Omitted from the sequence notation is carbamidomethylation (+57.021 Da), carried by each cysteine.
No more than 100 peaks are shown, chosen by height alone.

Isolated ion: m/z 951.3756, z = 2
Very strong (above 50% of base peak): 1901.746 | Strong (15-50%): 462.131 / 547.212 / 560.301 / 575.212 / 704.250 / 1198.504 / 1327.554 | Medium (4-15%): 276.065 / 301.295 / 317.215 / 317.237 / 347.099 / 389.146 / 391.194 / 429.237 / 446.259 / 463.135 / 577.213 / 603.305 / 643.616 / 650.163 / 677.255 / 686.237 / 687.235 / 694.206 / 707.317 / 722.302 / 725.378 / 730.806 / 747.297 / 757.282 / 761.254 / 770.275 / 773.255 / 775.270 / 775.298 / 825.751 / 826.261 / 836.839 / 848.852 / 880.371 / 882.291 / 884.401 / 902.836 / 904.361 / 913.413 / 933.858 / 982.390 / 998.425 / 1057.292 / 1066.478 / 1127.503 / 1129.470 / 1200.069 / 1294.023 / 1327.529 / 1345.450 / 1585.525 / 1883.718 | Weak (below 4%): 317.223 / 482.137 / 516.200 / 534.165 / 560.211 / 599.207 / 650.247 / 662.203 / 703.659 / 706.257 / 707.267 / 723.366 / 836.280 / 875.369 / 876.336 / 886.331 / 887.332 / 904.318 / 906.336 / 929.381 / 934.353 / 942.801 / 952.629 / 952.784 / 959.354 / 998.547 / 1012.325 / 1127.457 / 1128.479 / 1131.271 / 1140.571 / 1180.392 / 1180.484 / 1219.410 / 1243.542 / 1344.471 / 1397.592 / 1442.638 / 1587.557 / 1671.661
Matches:
* CADDIEAEDCYNEIGK (confidence 99%)
Formula: C76H116N20O33S2
Precursor mass error: -4.7 ppm
Cleavages seen: 10 of 15
Neutral mass: 1900.737 Da
Residues whose order the peaks leave open: C1-D3, D9-C10, I14-K16
Fragment assignments: 317.215 y3, 347.099 b3, 429.237 y4-NH3, 446.259 y4, 462.131 b4, 463.135 b4 M+1, 560.301 y5, 575.212 b5, 686.237 b6-H2O, 687.235 b6-H2O M+1, 704.250 b6, 723.366 y6, 747.297 a7, 757.282 b7-H2O, 775.298 b7, 876.336 a8, 886.331 b8-H2O, 904.318 b8, 998.425 y8, 1127.457 y9, 1180.484 y10-H2O, 1198.504 y10, 1327.554 y11, 1585.525 b13, 1901.746 parent

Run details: Proteolytic enzyme: trypsin. Instrument of acquisition: timsTOF Pro.